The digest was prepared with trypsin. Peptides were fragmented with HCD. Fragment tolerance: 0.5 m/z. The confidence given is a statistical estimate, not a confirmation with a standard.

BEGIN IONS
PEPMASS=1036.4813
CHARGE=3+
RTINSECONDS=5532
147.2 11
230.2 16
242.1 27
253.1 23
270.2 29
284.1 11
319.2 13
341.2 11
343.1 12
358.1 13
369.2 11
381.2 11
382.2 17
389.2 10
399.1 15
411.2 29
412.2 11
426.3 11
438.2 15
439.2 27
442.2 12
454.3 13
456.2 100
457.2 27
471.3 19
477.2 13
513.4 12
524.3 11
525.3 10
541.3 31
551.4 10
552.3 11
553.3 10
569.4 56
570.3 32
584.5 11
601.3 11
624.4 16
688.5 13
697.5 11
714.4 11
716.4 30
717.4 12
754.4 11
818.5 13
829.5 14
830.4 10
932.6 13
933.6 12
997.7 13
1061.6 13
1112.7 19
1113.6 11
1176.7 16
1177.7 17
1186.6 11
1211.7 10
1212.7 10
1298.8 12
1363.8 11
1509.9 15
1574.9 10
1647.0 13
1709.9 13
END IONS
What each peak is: y1 +K 147.2; y3 +TA 319.2; y5 +SA 477.2; y6 +M(ox) 624.4; y8 +GH 818.5; y9 +N 932.6; y10 +E 1061.6; y11 +D 1176.7; y14 +FSV 1509.9; y16 +AE 1709.9; b2 +(cam)-DP 270.2; b3 +E 399.1; b4 +G 456.2; b5 +L 569.4; b6 +F 716.4; b7 +L 829.5; b10 +QDN 1186.6; b4-H2O 438.2; b5-H2O 551.4; a2 242.1; b3-H2O or y7^2 381.2; y15-H2O^3 or a5 541.3; b4+i 457.2; b6+i 717.4
Shortlist:
1. (cam)-DPEGLFLQDNIVAEFSVDENGHM(ox)SATAK (0.70)
Precursor neutral mass: 3106.422 Da